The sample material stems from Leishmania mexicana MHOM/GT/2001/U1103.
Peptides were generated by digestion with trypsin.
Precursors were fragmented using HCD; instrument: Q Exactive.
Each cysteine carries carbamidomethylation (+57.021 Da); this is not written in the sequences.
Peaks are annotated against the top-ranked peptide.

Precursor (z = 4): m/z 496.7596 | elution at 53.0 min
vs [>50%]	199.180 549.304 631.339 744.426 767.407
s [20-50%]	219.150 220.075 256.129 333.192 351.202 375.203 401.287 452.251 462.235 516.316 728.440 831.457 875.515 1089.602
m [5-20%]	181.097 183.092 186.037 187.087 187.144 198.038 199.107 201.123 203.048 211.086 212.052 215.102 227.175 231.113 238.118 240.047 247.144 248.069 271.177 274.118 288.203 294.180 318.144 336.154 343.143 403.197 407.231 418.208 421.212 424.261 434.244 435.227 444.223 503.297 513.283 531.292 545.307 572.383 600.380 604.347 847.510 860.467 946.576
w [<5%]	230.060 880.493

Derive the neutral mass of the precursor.
(m/z − 1.00728) × 4 = 1983.009 Da.

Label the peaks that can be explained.
549.304 -> y5, 452.251 -> y4, 351.202 -> y3, 728.440 -> b6, 333.192 -> y3-H2O, 375.203 -> int QFV, 1089.602 -> b9, 875.515 -> b7, 256.129 -> int PTG, 238.118 -> int PTG-H2O, 294.180 -> y2, 531.292 -> y5-H2O, 847.510 -> a7, 600.380 -> b5, 545.307 -> b9++, 435.227 -> y4-NH3, 403.197 -> int PTGF, 572.383 -> a5, 434.244 -> y4-H2O

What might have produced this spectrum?
TKRTIQFVDWCPTGFK
Certainty: confident
Likely also present: CSLDDLLR/2 at m/z 496.25, with 248.069 -> b2, 288.203 -> y2, 401.287 -> y3, 516.316 -> y4, 631.339 -> y5, 744.426 -> y6, 831.457 -> y7